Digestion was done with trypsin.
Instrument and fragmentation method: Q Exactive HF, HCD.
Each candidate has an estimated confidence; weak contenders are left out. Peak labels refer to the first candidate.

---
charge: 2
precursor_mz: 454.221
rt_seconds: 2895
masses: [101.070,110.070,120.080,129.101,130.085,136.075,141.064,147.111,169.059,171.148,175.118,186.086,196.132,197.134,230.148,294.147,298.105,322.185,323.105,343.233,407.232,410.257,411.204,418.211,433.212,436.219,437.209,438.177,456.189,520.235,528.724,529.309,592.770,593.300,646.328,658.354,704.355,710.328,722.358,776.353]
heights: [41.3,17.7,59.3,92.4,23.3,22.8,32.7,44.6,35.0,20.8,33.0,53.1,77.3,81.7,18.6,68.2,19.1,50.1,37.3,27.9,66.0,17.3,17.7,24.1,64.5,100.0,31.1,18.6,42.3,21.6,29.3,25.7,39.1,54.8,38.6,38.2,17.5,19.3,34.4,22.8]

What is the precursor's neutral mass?
906.427 Da = 2 × (m/z − 1.00728).

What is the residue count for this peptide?
Residues: 7.

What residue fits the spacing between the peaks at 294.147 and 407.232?
Gap of 113.085 observed, consistent with residue mass 113.084 for leucine or isoleucine (L/I).

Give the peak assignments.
{"147.111": "y1 +K", "294.147": "y2 +M(+15.99)", "407.232": "y3 +L", "593.300": "y4 +W", "722.358": "y5 +E", "186.086": "b2 +AN", "129.101": "y1-H2O", "130.085": "y1-NH3", "230.148": "y2-CH4SO", "343.233": "y3-CH4SO", "529.309": "y4-CH4SO", "658.354": "y5-CH4SO", "704.355": "y5-H2O", "169.059": "b2-NH3", "298.105": "b3-NH3"}

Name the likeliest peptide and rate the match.
ANEWLM(+15.99)K (confident)